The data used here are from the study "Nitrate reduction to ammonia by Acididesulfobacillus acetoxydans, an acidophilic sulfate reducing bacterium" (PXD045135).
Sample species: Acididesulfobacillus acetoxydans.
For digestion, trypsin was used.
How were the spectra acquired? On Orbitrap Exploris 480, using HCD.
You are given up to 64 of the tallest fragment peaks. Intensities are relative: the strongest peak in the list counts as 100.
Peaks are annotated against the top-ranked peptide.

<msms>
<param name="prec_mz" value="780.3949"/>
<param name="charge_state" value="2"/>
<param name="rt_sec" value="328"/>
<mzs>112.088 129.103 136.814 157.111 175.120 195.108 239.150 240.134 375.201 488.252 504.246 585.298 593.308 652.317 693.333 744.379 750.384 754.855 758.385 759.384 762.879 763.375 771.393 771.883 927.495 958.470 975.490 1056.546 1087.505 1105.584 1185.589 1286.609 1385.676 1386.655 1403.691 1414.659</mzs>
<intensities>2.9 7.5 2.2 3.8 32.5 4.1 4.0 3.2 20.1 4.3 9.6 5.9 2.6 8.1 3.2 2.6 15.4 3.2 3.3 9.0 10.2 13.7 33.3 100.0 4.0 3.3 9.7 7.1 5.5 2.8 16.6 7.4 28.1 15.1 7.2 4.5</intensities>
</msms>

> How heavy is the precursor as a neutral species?
1558.775 Da, obtained as 2 × (m/z − 1.00728).

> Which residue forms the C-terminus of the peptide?
The residue is arginine (R).

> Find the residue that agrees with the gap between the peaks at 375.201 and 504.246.
The spacing comes out at 129.045. That corresponds to glutamate (E), residue mass 129.043.

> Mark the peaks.
112.088 (R-NH3 immonium) | 175.120 (y1) | 239.150 (b2-H2O) | 240.134 (b2-NH3) | 375.201 (y3) | 488.252 (y8^2) | 504.246 (y4) | 585.298 (b5) | 593.308 (b10^2) | 652.317 (y11^2) | 693.333 (b12^2) | 771.393 (b7) | 771.883 (precursor-NH3^2) | 927.495 (b8) | 958.470 (y8-NH3) | 975.490 (y8) | 1056.546 (b9) | 1087.505 (y9-NH3) | 1185.589 (b10) | 1286.609 (y11-NH3) | 1385.676 (b12) | 1414.659 (y12-NH3)

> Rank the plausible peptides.
KQAQESVREEAER
Estimated confidence: 99%

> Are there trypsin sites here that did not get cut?
Yes; the enzyme missed 2, after K1 and R8.

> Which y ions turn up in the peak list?
y1, y3, y4, y8 and y11.